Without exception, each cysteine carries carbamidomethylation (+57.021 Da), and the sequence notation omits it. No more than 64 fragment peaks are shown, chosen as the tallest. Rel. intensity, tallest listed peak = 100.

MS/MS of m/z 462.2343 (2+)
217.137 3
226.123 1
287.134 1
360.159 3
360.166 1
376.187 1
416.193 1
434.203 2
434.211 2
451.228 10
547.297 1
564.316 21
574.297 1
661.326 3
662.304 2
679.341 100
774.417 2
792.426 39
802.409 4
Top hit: MLDIFER
ID confidence: confident, 99%
Modified residues: none; Calculated mass: 922.4582 Da; Precursor error: -4.5 ppm; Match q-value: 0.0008; Observed mass: 922.454 Da; Order not shown by the fragments: F5-R7
Interpreted peaks:
  217.137 a2
  287.134 y2-NH3
  360.159 b3
  376.187 internal-DIF
  434.203 y3-NH3
  451.228 y3
  564.316 y4
  661.326 y5-H2O
  679.341 y5
  774.417 y6-H2O
  792.426 y6

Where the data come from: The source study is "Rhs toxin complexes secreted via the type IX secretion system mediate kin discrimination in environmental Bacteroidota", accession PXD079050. Species of origin: Chryseobacterium nematophagum. Recorded for this sample: material: culture supernatant (secreted proteins); time: overnight culture; extract: TCA precipitation. The proteins were cleaved with trypsin. Acquisition instrument: timsTOF HT.